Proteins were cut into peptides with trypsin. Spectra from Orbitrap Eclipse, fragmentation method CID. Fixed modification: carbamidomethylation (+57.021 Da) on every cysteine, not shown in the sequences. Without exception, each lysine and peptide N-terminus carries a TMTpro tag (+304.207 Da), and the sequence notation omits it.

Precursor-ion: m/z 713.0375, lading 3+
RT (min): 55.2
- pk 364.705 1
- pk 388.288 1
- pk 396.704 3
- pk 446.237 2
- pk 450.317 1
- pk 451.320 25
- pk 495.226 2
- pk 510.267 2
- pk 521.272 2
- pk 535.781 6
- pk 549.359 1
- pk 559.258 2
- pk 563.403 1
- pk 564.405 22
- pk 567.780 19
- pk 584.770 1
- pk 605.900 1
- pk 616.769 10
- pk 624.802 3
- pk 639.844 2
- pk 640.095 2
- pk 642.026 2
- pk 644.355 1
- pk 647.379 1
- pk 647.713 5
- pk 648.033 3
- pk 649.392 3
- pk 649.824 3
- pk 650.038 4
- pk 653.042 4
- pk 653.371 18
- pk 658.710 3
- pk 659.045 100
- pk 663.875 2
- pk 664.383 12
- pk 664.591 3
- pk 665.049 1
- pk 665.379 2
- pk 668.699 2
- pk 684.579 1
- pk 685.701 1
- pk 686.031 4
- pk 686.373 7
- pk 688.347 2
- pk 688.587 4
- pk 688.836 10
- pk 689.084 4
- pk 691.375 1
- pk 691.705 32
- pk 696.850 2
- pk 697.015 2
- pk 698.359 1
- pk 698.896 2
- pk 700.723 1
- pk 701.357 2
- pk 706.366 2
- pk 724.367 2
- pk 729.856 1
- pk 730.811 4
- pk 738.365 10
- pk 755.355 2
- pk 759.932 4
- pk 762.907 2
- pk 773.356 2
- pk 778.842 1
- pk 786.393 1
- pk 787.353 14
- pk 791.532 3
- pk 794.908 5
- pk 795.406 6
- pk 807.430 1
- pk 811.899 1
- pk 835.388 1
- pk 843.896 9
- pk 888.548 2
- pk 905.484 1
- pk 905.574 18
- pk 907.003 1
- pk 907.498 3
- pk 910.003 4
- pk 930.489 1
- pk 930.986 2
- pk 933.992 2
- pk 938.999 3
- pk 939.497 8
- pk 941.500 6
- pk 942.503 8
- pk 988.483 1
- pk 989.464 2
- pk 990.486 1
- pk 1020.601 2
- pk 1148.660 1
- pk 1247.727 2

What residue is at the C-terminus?
Lysine [K].

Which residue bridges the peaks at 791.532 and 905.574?
The distance between the peaks is 114.042, which fits the residue mass of asparagine (N), 114.043.

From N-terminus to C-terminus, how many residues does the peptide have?
12 residues in total.

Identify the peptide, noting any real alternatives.
M(+15.99)S(+79.97)RDVQDNNLIK (99%)

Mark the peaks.
691.71: p-CH4SO+++; 451.32: y1+; 564.41: y2+; 567.78: b7-H3PO4++; 905.57: y5+; 787.35: b10++; 738.37: b10-H3PO4++; 616.77: b7++; 843.90: b11++; 795.41: b11-H3PO4++ 13C; 794.91: b11-H3PO4++; 730.81: b9++; 759.93: y10++; 624.80: b8-H3PO4++; 396.70: b4-H3PO4++; 791.53: y4+; 1020.60: y6+; 888.55: y5-NH3+; 559.26: b6++; 510.27: b6-H3PO4++; 521.27: b2-H3PO4+; 1247.73: y8+; 495.23: b5++; 446.24: b5-H3PO4++; 835.39: b11-NH3++; 778.84: b10-NH3++; 1148.66: y7+

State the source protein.
HECT-type E3 ubiquitin transferase (PF3D7_0826100, Q8IB94), residues 2054 to 2065.

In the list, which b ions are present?
b5, b6, b7, b9, b10 and b11.

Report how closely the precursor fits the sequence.
Against the calculated m/z of 713.0371, the error is +0.5 ppm.

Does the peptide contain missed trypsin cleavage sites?
The number of missed sites is 1: after R3.